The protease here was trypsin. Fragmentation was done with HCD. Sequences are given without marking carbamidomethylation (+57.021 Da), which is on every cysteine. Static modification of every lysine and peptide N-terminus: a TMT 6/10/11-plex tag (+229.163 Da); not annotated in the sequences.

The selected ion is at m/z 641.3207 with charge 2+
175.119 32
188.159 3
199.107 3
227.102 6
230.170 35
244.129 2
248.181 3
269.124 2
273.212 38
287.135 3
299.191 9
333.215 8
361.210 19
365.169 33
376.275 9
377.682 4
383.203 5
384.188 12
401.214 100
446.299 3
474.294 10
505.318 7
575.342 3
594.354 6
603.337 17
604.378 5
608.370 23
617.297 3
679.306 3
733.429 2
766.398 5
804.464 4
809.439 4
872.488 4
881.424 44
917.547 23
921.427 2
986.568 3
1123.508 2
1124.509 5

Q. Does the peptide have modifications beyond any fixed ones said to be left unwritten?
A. No, nothing to report.

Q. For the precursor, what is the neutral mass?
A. 1280.627 Da [(m/z − 1.00728) × 2].

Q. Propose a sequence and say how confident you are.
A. MIEYDPER (almost certain)

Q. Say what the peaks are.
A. 175.119 = y(1), 401.214 = y(3), 679.306 = y(5), 921.427 = y(7), 361.210 = b(1), 474.294 = b(2), 603.337 = b(3), 766.398 = b(4), 881.424 = b(5), 287.135 = y(2)-NH3, 383.203 = y(3)-H2O, 384.188 = y(3)-NH3, 333.215 = a(1), 446.299 = a(2), 575.342 = a(3), 199.107 = internal PE-CO, 227.102 = internal PE, 230.170 = whole tag

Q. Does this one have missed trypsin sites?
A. No site was missed.

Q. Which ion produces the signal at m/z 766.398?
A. You are looking at b(4) at m/z 766.398, which corresponds to the first 4 residues (MIEY), charge 1+.